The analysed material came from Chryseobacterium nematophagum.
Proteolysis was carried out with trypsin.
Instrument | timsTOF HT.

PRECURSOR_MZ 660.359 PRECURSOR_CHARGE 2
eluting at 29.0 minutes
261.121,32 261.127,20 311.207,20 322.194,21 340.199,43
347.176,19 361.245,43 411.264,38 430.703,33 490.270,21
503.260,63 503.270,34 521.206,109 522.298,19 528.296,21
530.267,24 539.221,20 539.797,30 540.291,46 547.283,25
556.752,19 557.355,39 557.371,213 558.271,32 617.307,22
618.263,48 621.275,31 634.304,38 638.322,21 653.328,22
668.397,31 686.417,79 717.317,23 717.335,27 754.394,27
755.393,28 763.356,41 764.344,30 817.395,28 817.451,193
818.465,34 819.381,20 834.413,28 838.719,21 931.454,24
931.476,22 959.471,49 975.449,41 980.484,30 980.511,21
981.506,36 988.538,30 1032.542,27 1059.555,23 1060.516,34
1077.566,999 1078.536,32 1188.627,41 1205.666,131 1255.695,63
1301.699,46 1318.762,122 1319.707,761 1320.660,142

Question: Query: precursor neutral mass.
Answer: (m/z − 1.00728) × 2 = 1318.703 Da.

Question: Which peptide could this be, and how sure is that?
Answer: {"GGKPYMEPVTLK": 0.99}

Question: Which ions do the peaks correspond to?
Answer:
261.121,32[?] 261.127,20[?] 311.207,20[?] 322.194,21[?] 340.199,43[b4]
347.176,19[?] 361.245,43[y3] 411.264,38[int PVTL] 430.703,33[b8^2] 490.270,21[?]
503.260,63[b5] 503.270,34[?] 521.206,109[int PYME] 522.298,19[?] 528.296,21[?]
530.267,24[?] 539.221,20[?] 539.797,30[?] 540.291,46[?] 547.283,25[?]
556.752,19[?] 557.355,39[?] 557.371,213[y5] 558.271,32[?] 617.307,22[?]
618.263,48[int PYMEP] 621.275,31[?] 634.304,38[b6] 638.322,21[?] 653.328,22[?]
668.397,31[y6-18] 686.417,79[y6] 717.317,23[?] 717.335,27[?] 754.394,27[?]
755.393,28[?] 763.356,41[b7] 764.344,30[?] 817.395,28[?] 817.451,193[y7]
818.465,34[?] 819.381,20[?] 834.413,28[?] 838.719,21[?] 931.454,24[?]
931.476,22[a9] 959.471,49[b9] 975.449,41[?] 980.484,30[?] 980.511,21[y8]
981.506,36[?] 988.538,30[?] 1032.542,27[?] 1059.555,23[y9-18] 1060.516,34[b10]
1077.566,999[y9] 1078.536,32[?] 1188.627,41[y10-17] 1205.666,131[y10] 1255.695,63[?]
1301.699,46[?] 1318.762,122[?] 1319.707,761[prec] 1320.660,142[?]

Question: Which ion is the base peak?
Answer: m/z 1077.566 is identified as y9, representing the last 9 residues (PYMEPVTLK), charge 1+.

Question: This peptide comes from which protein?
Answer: 4-hydroxyphenylpyruvate dioxygenase (hppD, A0A3M7THX7), residues 116 to 127.

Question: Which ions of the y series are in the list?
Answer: y3, y5, y6, y7, y8, y9 and y10.

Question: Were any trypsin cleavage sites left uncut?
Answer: There are none.